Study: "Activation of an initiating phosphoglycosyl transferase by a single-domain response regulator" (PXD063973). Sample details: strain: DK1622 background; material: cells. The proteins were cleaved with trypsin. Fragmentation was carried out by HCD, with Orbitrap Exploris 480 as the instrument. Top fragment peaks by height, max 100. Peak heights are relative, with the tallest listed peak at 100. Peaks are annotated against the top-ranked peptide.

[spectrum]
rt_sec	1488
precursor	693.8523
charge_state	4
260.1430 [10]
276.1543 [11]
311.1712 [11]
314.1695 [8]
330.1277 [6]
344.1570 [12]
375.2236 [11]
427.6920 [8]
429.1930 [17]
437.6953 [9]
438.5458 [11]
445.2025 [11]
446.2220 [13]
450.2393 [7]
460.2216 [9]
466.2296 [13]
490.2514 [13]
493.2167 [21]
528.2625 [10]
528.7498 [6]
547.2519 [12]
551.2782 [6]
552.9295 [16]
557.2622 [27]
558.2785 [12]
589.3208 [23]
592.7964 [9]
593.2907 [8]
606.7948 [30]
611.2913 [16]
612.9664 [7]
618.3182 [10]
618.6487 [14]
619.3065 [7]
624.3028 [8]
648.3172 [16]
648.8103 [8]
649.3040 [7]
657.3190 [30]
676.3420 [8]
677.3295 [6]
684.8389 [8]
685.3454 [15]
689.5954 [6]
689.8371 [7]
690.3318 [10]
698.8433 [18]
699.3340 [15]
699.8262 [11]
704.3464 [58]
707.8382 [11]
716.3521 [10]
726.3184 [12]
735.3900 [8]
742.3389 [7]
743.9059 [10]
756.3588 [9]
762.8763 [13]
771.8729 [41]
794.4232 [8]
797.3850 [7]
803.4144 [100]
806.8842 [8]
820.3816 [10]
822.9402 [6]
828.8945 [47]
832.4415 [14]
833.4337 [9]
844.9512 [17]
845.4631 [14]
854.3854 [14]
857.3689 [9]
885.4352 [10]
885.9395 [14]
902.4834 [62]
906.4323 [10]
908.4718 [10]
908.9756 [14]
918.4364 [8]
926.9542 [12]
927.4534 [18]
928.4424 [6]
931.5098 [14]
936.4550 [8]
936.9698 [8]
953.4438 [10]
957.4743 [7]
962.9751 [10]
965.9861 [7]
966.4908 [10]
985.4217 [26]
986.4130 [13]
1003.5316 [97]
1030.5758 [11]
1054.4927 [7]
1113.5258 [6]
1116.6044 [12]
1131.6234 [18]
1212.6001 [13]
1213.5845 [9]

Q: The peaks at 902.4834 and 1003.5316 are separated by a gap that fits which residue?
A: Here the gap is 101.0482, a match for threonine (T) with its residue mass of 101.0477.

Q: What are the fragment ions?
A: 260.1430 is b(2) | 276.1543 is y(2) | 314.1695 is internal-VVD | 330.1277 is internal-DVD | 344.1570 is internal-TQN | 375.2236 is y(3) | 438.5458 is b(12)³⁺ | 445.2025 is internal-TTQN | 490.2514 is y(4) | 551.2782 is b(5) | 552.9295 is b(15)³⁺ | 557.2622 is b(10)²⁺ | 589.3208 is y(5) | 606.7948 is b(11)²⁺ | 611.2913 is internal-PGHYGV | 624.3028 is b(17)³⁺ | 648.3172 is b(12)-H2O²⁺ | 648.8103 is b(12)-NH3²⁺ | 657.3190 is b(12)²⁺ | 689.5954 is parent-NH3⁴⁺ | 698.8433 is b(13)-H2O²⁺ | 699.3340 is b(13)-NH3²⁺ | 704.3464 is y(6) | 707.8382 is b(13)²⁺ | 771.8729 is b(14)²⁺ | 803.4144 is y(7) | 820.3816 is b(15)-NH3²⁺ | 828.8945 is b(15)²⁺ | 885.4352 is b(16)²⁺ | 885.9395 is b(16)²⁺ M+1 | 902.4834 is y(8) | 926.9542 is b(17)-H2O²⁺ | 927.4534 is b(17)-NH3²⁺ | 1003.5316 is y(9)

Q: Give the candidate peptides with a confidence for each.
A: KMPGHYGVDQVTTQNLTVVDVDVEK
ID confidence: 99%
Not ruled out: none in contention

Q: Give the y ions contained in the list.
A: y2, y3, y4, y5, y6, y7, y8 and y9.

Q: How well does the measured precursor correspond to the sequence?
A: That is an error of 0.0 ppm, since the calculated m/z is 693.8523.

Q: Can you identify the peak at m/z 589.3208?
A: You are looking at y(5) at m/z 589.3208, which corresponds to the last 5 residues (VDVEK), charge 1+.